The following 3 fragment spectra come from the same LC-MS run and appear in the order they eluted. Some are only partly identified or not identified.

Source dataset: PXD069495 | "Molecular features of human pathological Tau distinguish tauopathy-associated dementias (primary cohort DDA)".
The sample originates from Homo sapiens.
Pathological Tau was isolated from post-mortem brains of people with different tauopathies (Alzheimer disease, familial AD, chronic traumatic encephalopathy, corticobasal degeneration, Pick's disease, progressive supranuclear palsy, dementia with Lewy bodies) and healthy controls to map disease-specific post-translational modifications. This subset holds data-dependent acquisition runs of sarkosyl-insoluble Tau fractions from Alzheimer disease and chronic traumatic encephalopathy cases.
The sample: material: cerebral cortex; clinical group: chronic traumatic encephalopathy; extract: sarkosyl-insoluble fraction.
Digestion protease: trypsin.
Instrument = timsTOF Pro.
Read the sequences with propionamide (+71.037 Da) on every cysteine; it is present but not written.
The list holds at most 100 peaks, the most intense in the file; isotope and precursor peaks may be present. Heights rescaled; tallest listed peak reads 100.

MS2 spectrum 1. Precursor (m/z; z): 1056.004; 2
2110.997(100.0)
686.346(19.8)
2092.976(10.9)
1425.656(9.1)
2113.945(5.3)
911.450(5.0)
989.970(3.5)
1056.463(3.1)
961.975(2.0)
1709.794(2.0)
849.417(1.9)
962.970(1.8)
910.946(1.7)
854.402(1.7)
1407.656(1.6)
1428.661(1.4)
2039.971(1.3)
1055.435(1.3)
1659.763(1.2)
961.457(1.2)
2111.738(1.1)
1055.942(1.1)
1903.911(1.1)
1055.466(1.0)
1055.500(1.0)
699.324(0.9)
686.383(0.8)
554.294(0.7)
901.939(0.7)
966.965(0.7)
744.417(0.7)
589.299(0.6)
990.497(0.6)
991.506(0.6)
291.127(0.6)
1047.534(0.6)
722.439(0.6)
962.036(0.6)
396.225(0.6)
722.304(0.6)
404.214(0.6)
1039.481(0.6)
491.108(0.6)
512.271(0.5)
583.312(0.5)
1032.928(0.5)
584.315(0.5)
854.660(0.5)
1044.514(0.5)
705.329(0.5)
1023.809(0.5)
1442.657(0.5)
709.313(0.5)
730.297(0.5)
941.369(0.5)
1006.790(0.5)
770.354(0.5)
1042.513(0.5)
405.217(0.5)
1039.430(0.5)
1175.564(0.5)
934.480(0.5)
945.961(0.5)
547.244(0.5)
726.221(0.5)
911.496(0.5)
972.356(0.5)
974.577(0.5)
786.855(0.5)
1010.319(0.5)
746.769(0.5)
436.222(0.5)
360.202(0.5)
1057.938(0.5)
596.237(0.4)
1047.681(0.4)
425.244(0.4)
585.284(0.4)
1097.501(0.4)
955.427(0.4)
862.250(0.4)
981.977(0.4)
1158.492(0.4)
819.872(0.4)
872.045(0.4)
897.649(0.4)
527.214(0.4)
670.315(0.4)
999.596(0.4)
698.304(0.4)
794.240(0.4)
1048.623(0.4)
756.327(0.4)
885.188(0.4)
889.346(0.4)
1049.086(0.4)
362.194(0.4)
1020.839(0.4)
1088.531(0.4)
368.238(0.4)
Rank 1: unidentified

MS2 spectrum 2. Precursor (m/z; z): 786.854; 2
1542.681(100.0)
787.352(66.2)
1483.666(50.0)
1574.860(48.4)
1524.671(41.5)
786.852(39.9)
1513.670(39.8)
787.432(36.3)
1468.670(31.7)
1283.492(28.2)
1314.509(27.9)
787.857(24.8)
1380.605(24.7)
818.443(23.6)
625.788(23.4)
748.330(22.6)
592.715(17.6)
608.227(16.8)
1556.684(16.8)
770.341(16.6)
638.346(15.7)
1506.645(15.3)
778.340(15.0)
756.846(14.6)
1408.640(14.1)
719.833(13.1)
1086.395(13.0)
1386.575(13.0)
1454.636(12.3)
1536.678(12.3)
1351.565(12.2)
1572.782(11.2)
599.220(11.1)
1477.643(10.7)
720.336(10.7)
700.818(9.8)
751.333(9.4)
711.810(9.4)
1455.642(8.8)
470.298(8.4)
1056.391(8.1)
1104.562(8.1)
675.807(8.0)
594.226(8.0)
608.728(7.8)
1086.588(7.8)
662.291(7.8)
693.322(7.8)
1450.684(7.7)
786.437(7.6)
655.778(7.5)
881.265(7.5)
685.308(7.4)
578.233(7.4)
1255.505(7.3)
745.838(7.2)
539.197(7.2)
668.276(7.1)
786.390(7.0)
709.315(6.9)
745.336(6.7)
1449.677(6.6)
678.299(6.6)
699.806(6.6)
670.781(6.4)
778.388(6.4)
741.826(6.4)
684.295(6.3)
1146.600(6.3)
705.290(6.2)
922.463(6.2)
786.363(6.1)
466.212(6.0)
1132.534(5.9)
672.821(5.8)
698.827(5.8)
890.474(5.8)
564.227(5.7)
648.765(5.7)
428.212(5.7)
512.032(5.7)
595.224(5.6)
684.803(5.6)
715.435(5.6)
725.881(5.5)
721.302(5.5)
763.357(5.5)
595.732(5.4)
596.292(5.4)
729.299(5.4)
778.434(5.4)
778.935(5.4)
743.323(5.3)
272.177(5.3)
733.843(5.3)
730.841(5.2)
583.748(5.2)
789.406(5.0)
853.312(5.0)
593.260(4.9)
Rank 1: no peptide assigned

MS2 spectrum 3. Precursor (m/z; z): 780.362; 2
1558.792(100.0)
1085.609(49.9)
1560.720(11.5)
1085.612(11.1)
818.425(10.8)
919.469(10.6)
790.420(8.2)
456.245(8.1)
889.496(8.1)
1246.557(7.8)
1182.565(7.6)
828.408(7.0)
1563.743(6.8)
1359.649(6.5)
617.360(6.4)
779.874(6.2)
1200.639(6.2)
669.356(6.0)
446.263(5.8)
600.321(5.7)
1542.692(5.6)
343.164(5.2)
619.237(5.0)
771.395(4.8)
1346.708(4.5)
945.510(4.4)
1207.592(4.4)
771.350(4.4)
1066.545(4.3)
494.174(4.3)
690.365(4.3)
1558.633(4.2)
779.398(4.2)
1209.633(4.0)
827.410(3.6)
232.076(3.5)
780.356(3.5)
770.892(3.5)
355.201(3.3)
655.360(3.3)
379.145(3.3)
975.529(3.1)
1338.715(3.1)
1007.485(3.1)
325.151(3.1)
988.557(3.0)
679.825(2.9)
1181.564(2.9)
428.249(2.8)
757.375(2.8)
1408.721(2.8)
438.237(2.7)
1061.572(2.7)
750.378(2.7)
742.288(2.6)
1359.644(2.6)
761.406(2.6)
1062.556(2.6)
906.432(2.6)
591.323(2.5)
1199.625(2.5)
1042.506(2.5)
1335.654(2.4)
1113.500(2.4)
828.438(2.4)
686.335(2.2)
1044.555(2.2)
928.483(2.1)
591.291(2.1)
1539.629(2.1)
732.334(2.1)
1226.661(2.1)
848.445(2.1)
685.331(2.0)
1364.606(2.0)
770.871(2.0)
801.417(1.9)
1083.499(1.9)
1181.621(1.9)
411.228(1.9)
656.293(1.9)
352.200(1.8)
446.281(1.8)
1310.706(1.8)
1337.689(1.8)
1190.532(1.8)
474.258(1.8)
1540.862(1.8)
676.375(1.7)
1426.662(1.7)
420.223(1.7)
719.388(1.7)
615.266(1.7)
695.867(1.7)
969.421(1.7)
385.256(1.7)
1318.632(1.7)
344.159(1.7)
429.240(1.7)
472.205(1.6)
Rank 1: unidentified